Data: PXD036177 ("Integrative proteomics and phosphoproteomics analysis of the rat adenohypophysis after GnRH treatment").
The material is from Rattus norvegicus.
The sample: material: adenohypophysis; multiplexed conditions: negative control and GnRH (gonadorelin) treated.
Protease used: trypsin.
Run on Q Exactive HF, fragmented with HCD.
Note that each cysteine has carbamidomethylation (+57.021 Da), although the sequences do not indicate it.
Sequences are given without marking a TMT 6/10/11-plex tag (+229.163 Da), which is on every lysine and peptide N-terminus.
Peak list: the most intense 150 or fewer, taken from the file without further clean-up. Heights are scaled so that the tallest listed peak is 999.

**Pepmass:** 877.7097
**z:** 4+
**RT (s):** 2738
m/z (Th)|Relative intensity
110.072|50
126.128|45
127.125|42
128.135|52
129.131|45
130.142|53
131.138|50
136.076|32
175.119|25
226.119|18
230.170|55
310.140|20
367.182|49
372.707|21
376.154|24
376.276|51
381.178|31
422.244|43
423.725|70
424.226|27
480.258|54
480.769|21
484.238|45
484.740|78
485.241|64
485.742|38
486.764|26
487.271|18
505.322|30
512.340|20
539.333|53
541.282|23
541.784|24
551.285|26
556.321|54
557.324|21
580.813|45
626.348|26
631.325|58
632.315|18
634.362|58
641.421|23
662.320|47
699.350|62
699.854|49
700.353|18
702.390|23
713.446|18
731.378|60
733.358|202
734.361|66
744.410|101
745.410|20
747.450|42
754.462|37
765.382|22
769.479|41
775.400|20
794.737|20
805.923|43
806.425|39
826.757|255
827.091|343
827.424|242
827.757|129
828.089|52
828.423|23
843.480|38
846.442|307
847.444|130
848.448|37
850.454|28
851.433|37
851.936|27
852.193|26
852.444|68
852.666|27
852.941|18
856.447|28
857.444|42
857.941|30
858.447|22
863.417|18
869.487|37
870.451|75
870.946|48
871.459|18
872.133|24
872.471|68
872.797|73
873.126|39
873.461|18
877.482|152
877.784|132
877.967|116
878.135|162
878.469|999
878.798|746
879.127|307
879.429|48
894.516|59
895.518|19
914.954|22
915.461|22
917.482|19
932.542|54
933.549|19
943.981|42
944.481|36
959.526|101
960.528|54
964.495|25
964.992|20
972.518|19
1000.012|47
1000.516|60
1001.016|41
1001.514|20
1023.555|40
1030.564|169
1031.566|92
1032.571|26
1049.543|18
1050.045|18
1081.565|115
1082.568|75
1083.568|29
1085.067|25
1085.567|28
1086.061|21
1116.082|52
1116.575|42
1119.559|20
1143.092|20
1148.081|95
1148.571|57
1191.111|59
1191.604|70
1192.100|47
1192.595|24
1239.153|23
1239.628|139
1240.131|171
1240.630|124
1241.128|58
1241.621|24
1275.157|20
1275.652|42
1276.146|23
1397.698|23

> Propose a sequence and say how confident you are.
SSEEALIAPPDAVAVDCKDPDDVVPVGQR
Estimated confidence: 99%
Competing matches: n/a

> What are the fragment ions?
827.091 y21^3 iso1, 846.442 b6, 826.757 y21^3, 827.424 y21^3 iso2, 733.358 b5, 1240.131 y21^2 iso1, 1030.564 b8, 1239.628 y21^2, 847.444 b6 iso1, 827.757 y21^3 iso3, 1240.630 y21^2 iso2, 1081.565 y10, 959.526 b7, 1031.566 b8 iso1, 1082.568 y10 iso1, 1191.604 y20^2 iso1, 734.361 b5 iso1, 1000.516 y16^2 iso1, 1191.111 y20^2, 1241.128 y21^2 iso3, 230.170 cleaved tag, 960.528 b7 iso1, 556.321 y5, 130.142 reporter ion, 128.135 reporter ion, 131.138 reporter ion, 1000.012 y16^2, 1192.100 y20^2 iso2, 662.320 b4, 129.131 reporter ion, 126.128 reporter ion, 857.444 y13^2, 127.125 reporter ion, 1001.016 y16^2 iso2, 869.487 y8, 848.448 b6 iso2, 754.462 y7, 381.178 int(APPD), 857.941 y13^2 iso1, 1083.568 y10 iso2, 1085.567 y18^2 iso1, 1032.571 b8 iso2, 551.285 int(PPDAVA), 175.119 y1, 964.495 y15^2, 1085.067 y18^2, 1192.595 y20^2 iso3, 541.784 y10^2 iso1, 541.282 y10^2, 858.447 y13^2 iso2, 914.954 y14^2, 915.461 y14^2 iso1, 1086.061 y18^2 iso2, 557.324 y5 iso1, 1275.157 y22^2, 1001.514 y16^2 iso3, 310.140 int(PPD), 964.992 y15^2 iso1, 1049.543 y17^2, 1050.045 y17^2 iso1
Another precursor seems to contribute: VNVVQYPELSDHEFIEEK, charge 3, m/z 878.47; its peaks: 376.276 y1, 505.322 y2, 634.362 y3, 641.421 b4, 747.450 y4, 769.479 b5, 894.516 y5, 932.542 b6, 1023.555 y6, 1275.652 y8